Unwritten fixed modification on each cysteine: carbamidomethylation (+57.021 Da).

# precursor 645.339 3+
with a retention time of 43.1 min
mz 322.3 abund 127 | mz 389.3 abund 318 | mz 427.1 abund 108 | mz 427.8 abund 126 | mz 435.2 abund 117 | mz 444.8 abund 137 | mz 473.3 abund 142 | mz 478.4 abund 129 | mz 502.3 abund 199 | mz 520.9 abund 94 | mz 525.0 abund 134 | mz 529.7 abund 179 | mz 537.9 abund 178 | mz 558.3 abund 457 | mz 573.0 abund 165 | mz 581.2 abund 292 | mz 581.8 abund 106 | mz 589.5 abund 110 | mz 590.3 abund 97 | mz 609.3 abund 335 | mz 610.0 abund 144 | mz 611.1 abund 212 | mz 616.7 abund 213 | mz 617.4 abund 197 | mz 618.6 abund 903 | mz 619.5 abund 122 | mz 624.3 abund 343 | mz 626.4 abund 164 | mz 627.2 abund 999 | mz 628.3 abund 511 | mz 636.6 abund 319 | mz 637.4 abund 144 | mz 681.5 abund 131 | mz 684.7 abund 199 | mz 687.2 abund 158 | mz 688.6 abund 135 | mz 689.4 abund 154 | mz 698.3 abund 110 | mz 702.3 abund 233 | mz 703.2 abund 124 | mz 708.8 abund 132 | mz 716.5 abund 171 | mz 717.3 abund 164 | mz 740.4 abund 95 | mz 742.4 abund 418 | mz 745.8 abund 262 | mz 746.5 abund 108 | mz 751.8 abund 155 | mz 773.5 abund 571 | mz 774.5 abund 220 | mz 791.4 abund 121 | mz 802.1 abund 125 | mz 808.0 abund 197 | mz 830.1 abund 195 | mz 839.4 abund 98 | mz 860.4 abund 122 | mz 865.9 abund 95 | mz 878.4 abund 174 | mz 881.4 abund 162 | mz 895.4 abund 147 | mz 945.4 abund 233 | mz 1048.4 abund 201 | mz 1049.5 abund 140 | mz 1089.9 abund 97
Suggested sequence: SN[Deamidated]ELLEFDVIAEALIEK
Assignment confidence: 0.95
Elemental formula: C87H140N18O31 | Calculated monoisotopic mass: 1932.9932 Da | Explained intensity: 27% | Bonds covered: 9 of 16 | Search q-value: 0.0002 | Stretches of unproven order: S1-E3, F7-V9, I10-A11, E16-K17
Explained peaks:
mz 322.3 abund 127 ? | mz 389.3 abund 318 y3 | mz 427.1 abund 108 b4-H2O | mz 427.8 abund 126 ? | mz 435.2 abund 117 ? | mz 444.8 abund 137 ? | mz 473.3 abund 142 ? | mz 478.4 abund 129 ? | mz 502.3 abund 199 y4 | mz 520.9 abund 94 ? | mz 525.0 abund 134 b9++ | mz 529.7 abund 179 ? | mz 537.9 abund 178 ? | mz 558.3 abund 457 b5 | mz 573.0 abund 165 ? | mz 581.2 abund 292 ? | mz 581.8 abund 106 ? | mz 589.5 abund 110 ? | mz 590.3 abund 97 ? | mz 609.3 abund 335 ? | mz 610.0 abund 144 ? | mz 611.1 abund 212 ? | mz 616.7 abund 213 b11++ | mz 617.4 abund 197 ? | mz 618.6 abund 903 ? | mz 619.5 abund 122 ? | mz 624.3 abund 343 y11++ | mz 626.4 abund 164 ? | mz 627.2 abund 999 ? | mz 628.3 abund 511 ? | mz 636.6 abund 319 ? | mz 637.4 abund 144 ? | mz 681.5 abund 131 b12++ | mz 684.7 abund 199 ? | mz 687.2 abund 158 b6 | mz 688.6 abund 135 ? | mz 689.4 abund 154 ? | mz 698.3 abund 110 ? | mz 702.3 abund 233 y6 | mz 703.2 abund 124 y6 isotope | mz 708.8 abund 132 ? | mz 716.5 abund 171 ? | mz 717.3 abund 164 ? | mz 740.4 abund 95 ? | mz 742.4 abund 418 ? | mz 745.8 abund 262 ? | mz 746.5 abund 108 ? | mz 751.8 abund 155 ? | mz 773.5 abund 571 y7 or b14++ | mz 774.5 abund 220 ? | mz 791.4 abund 121 ? | mz 802.1 abund 125 y14++ | mz 808.0 abund 197 ? | mz 830.1 abund 195 b15++ | mz 839.4 abund 98 ? | mz 860.4 abund 122 ? | mz 865.9 abund 95 ? | mz 878.4 abund 174 ? | mz 881.4 abund 162 ? | mz 895.4 abund 147 ? | mz 945.4 abund 233 ? | mz 1048.4 abund 201 b9 | mz 1049.5 abund 140 b9 isotope | mz 1089.9 abund 97 ?

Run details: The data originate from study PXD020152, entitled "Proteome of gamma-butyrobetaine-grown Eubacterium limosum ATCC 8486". The sample is from Eubacterium limosum. Sample details: strain: ATCC 8486; genome: CP019962.1; material: cells; treatment: gamma-butyrobetaine as growth substrate; dose: 50 mM; medium: defined anaerobic low salt medium. Peptides were generated by digestion with trypsin. Acquisition was done on Orbitrap Fusion. Expect fragment mass errors of up to 0.5 m/z.